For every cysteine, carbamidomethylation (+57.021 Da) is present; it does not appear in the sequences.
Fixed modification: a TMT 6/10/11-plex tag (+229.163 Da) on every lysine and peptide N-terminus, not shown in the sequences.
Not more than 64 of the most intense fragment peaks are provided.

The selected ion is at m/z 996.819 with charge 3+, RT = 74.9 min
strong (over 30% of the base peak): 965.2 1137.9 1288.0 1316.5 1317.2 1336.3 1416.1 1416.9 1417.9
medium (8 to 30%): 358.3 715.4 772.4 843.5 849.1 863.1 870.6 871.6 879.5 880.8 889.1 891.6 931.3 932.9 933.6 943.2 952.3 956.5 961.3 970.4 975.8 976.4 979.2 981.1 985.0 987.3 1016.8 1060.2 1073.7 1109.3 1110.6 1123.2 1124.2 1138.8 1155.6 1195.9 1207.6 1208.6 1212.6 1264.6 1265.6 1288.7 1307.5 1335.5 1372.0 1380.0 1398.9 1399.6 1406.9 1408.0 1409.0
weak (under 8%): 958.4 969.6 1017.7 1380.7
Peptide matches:
#1 QGPSGSSGERGPP(ox)GPMGPPGLAGPP(ox)GESGR | 0.50
#2 QGPSGSSGERGPPGPM(ox)GPPGLAGPP(ox)GESGR | 0.10
Observed mass: 2987.435 Da
Peaks accounted for, assuming the first:
358.3	b1
715.4	y7
772.4	y8
843.5	y9
863.1	b16++
880.8	y19++
891.6	b17++
956.5	y10
987.3	y21++
1073.7	b21++
1109.3	b22++
1110.6	y12
1137.9	b23++
1155.6	b10-NH3
1195.9	y26++
1207.6	y13
1208.6	y13 13C
1212.6	b11-NH3
1264.6	y14
1265.6	y14 13C
1288.0	y28++
1316.5	y29++
1398.9	b29-H2O++
1408.0	b29++

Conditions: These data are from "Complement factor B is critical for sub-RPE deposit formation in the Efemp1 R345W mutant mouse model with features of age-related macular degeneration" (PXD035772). Organism: Mus musculus. Whole eyes minus lens; reduction, alkylation, ethanol-chloroform precipitation, trypsin digestion, TMT11 labelling, pooled, high-pH reversed-phase fractionation into 12 fractions, SPS-MS3 on Orbitrap Fusion Lumos. The digest was prepared with trypsin. These are CID spectra acquired on Orbitrap Fusion Lumos. Fragment m/z values are accurate only to about 0.5.